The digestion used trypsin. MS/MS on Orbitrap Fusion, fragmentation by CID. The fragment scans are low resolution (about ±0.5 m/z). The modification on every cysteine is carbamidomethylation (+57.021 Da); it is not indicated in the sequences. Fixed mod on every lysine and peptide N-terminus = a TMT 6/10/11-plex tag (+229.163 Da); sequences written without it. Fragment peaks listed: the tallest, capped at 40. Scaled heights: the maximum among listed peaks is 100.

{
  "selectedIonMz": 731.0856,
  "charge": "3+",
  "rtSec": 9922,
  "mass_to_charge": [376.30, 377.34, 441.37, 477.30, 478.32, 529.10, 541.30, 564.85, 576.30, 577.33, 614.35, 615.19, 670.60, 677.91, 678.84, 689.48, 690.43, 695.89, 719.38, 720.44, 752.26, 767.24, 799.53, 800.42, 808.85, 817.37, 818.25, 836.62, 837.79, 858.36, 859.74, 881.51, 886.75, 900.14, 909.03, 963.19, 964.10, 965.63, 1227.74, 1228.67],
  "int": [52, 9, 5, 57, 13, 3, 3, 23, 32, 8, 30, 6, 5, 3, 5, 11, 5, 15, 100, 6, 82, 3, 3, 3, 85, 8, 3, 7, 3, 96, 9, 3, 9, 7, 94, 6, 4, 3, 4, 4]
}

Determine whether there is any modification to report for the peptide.
None to report.

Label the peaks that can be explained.
y1 376.30
y1 13C 377.34
y2 477.30
y2 13C 478.32
b8++ 564.85
y3 576.30
y3 13C 577.33
b9++ 614.35
y4 689.48
y4 13C 690.43
b11++ 752.26
b12++ 808.85
y5 836.62
y5 13C 837.79
b13++ 858.36
b9 1227.74
b9 13C 1228.67

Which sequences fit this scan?
DNINIEEAVQFLVTK, probability 99%

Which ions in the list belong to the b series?
b8, b9, b11, b12 and b13.

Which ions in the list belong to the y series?
y1, y2, y3, y4 and y5.

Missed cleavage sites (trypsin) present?
No, none.

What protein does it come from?
Ras-related protein Rab (PAPYR_3083, A0ABQ8UNR5), residues 169 to 183.